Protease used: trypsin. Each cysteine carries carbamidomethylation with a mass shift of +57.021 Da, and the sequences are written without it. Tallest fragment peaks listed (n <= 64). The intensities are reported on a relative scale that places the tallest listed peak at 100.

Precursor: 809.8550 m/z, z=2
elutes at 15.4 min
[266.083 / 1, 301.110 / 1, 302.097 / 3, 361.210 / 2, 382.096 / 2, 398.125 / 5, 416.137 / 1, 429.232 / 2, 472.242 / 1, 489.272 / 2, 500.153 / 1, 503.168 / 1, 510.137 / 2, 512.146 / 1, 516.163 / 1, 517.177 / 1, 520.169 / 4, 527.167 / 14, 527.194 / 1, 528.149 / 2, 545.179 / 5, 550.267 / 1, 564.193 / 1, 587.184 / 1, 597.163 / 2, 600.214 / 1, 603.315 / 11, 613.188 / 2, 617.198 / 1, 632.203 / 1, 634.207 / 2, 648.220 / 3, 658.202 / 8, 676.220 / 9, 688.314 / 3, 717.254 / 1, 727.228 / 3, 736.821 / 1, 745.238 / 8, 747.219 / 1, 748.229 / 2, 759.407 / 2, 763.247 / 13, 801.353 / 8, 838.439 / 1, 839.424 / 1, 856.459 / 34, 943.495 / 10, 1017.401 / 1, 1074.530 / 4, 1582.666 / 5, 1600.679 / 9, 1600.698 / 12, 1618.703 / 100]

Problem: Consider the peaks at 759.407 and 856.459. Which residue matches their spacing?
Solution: Gap of 97.052 observed, consistent with residue mass 97.053 for proline (P).

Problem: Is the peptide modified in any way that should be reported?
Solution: No reportable modification.

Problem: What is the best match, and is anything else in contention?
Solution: ENGDEMSPGVNQSVR (prob. 99%)

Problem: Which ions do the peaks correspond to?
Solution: 301.110 = b3, 302.097 = internal GDE, 361.210 = y3, 398.125 = b4-18, 416.137 = b4, 472.242 = y9^2, 489.272 = y4, 527.167 = b5-18, 528.149 = b5-17, 545.179 = b5, 603.315 = y5, 648.220 = a6, 658.202 = b6-18, 676.220 = b6, 688.314 = y13^2, 736.821 = y14-17^2, 745.238 = b7-18, 759.407 = y7, 763.247 = b7, 801.353 = precursor-17^2, 838.439 = y8-18, 839.424 = y8-17, 856.459 = y8, 943.495 = y9, 1074.530 = y10, 1618.703 = precursor

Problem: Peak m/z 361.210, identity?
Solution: m/z 361.210 is labelled y3, which refers to the last 3 residues (SVR), charge 1+.

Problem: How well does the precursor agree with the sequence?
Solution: The mass error is -6.1 ppm, as the calculated m/z is 809.8599.

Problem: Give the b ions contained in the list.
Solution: b3, b4, b5, b6 and b7.

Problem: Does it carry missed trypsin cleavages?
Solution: Missed sites: 0.